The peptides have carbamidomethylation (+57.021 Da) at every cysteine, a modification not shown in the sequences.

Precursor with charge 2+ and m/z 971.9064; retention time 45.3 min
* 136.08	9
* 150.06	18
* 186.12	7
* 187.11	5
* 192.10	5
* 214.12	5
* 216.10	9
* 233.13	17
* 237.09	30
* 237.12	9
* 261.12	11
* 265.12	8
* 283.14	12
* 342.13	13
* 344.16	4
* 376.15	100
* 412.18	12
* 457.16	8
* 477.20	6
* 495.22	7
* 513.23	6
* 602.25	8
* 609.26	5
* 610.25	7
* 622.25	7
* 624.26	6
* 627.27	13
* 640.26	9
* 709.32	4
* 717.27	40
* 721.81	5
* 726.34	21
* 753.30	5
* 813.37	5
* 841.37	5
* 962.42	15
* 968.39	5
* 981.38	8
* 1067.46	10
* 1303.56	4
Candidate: YTPYDPEDPGQETNVSM 0.90
Molecular formula: C83H119N19O33S | Backbone bonds with an ion: 5 of 16 | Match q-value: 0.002 | Cleavage: one end was not made by the enzyme
Explained peaks: 136.08 [Y immonium], 150.06 [y1+], 237.09 [y2+], 237.12 [a2+], 265.12 [b2+], 283.14 [int(PGQ)], 342.13 [int(DPE)], 344.16 [b3-H2O+], 376.15 [int(PYD)], 412.18 [int(PGQE)], 457.16 [int(DPED)], 477.20 [int(TPYD)], 513.23 [int(PGQET)], 602.25 [int(PYDPE)], 622.25 [b5-H2O+], 624.26 [int(PEDPGQ)], 627.27 [int(PGQETN)], 640.26 [b5+], 717.27 [int(PYDPED)], 962.42 [y9+], 981.38 [b8+], 1303.56 [y12+]

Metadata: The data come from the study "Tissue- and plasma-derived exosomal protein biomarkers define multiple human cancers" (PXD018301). Species in the dataset: Homo sapiens and Mus musculus. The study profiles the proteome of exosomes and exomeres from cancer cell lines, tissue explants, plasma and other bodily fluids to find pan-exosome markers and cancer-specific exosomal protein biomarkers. The sample: strain: AsPC-1 (pancreatic cancer cell line); material: exosomes from cell culture supernatant; extract: sequential ultracentrifugation, tryptic digest. The peptides come from proteins digested with trypsin. The fragmentation method was HCD.